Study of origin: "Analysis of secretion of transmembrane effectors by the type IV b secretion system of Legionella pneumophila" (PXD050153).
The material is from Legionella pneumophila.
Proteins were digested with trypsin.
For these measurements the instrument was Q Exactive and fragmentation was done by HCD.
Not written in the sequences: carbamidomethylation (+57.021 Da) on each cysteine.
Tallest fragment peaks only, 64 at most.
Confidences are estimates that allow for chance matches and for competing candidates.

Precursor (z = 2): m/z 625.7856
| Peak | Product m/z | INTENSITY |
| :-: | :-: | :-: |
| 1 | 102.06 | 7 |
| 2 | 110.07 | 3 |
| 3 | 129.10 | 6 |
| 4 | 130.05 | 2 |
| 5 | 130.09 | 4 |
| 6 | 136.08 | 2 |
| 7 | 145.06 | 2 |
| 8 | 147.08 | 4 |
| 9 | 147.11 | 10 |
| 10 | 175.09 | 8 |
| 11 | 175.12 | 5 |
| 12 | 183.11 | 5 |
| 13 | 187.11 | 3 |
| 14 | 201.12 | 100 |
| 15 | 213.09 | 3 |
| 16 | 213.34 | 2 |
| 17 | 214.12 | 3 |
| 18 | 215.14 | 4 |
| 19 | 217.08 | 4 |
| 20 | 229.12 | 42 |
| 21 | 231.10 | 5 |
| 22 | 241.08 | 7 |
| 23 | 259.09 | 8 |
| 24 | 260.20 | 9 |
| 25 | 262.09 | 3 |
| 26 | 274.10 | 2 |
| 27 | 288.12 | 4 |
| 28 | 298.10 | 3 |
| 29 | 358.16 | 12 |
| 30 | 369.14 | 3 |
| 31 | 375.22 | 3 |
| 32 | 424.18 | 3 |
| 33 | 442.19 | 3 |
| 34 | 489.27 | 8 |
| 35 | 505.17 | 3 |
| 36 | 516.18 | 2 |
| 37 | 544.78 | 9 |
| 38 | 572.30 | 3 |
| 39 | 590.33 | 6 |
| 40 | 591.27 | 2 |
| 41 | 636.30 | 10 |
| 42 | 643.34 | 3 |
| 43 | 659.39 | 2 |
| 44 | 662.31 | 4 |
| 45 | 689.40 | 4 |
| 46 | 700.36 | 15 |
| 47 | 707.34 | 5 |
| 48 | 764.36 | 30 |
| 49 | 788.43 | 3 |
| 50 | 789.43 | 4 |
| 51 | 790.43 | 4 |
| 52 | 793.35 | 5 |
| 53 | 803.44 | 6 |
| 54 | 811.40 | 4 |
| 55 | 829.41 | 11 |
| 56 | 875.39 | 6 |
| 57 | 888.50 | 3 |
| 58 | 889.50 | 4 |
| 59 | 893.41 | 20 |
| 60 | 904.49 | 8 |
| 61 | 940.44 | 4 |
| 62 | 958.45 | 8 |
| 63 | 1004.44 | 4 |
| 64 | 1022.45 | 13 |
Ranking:
* N[Deamidated]LEEGAM[Oxidation]NDLK	0.98
PTMs: deamidation on N1 and oxidation on M7
Chemical formula: C50H83N13O22S
Intensity explained: 70%
Residues whose order the peaks leave open: N1-L2
Peak assignments: 201.12 (a(2)), 229.12 (b(2)), 764.36 (y(7)), 893.41 (y(8)), 700.36 (y(7)-CH4SO), 1022.45 (y(9)), 358.16 (b(3)), 829.41 (y(8)-CH4SO), 636.30 (y(5)), 147.11 (y(1)), 260.20 (y(2)), 958.45 (y(9)-CH4SO), 489.27 (y(4)), 259.09 (int EE), 241.08 (int EE-H2O), 102.06 (Imm-E), 129.10 (y(1)-H2O), 875.39 (y(8)-H2O), 707.34 (y(6)), 231.10 (int EE-CO), 130.09 (y(1)-NH3), 1004.44 (y(9)-H2O), 643.34 (y(6)-CH4SO), 262.09 (int M[Oxidation]N), 375.22 (y(3)), 572.30 (y(5)-CH4SO)